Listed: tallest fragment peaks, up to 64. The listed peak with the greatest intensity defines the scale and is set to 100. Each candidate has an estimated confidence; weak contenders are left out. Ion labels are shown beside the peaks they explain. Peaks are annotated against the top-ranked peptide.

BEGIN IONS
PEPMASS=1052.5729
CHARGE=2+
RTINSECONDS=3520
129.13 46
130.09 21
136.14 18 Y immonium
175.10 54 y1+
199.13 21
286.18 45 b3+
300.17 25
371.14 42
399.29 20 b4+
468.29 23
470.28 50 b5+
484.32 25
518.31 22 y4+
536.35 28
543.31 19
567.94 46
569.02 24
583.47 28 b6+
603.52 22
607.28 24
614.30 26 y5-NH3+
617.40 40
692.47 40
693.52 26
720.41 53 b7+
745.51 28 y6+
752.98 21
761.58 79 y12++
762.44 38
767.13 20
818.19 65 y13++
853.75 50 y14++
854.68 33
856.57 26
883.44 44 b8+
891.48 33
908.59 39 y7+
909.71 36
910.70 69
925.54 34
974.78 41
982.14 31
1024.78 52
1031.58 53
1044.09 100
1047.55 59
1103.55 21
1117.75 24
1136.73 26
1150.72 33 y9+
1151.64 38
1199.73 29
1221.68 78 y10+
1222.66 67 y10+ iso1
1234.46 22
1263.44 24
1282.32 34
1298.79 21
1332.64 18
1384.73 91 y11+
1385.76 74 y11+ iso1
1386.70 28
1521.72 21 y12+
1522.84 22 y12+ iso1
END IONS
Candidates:
1) VADIALHYANKYNIMLVR (99%)
Theoretical neutral mass: 2103.1299 Da
Backbone bonds with an ion: 11 of 17
Order not fixed by the main ion series: V1-D3, N10-K11, N13-I14, M15-V17

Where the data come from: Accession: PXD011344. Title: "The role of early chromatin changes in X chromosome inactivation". The specimen is from Mus musculus. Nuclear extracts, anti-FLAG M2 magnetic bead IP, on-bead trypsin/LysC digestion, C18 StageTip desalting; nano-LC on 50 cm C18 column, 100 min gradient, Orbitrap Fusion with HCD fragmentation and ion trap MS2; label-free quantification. Experimental condition: strain: TX1072 female embryonic stem cell line or derived clone; material: embryonic stem cell nuclear extract; extract: anti-FLAG immunoprecipitation, on-bead digest. The protein sample was treated with trypsin for digestion. Note that the data were acquired on Orbitrap Fusion with HCD fragmentation. Fragment m/z values are accurate only to about 0.5.